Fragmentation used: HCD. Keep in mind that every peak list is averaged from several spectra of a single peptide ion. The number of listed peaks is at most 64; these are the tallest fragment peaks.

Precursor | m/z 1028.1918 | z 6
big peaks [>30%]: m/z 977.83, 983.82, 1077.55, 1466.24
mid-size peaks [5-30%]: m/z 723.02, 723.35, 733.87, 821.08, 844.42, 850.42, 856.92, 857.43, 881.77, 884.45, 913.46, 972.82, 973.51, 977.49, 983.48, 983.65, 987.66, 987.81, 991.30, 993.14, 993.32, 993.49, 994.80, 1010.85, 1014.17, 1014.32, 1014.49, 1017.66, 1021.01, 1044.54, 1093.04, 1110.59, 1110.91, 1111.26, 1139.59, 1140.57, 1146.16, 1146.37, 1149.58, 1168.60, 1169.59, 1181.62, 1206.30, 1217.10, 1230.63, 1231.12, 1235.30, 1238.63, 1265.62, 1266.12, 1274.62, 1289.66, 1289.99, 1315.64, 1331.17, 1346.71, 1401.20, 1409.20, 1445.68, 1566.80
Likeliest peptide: SWNSGALTSGVHTFPAVLQSSGLYSLSSVVTVPSSSLGTQTYIC(cam)NVNHKPSNTKVDKR - 0.90
PTMs: carbamidomethylation on C44
Calculated mass: 6163.1073 Da
Cleavages seen: 17 of 57
Order not shown by the fragments: S1-F14, P15-V17, S21-G22, P33-L37, G38-R58
Peak identities: 977.83: y26^3+, 1077.55: y29^3+, 1466.24: y26^2+, 1044.54: y28^3+, 1168.60: y32^3+, 1010.85: y27^3+, 1149.58: b23^2+, 1289.99: y35^3+ M+1, 857.43: b17^2+ M+1, 1139.59: y31^3+, 1231.12: b24^2+, 1266.12: b25-NH3^2+, 977.49: b19^2+, 1140.57: b23-H2O^2+, 723.35: b14^2+, 856.92: b17^2+, 913.46: b18^2+, 1110.59: y30^3+, 1093.04: b22^2+, 1445.68: b14, 1409.20: b28-H2O^2+, 1206.30: y33^3+, 1265.62: b25-H2O^2+, 1331.17: b26^2+, 1274.62: b25^2+, 1021.01: b20^2+, 1289.66: y35^3+, 1235.30: y34^3+, 1230.63: y21^2+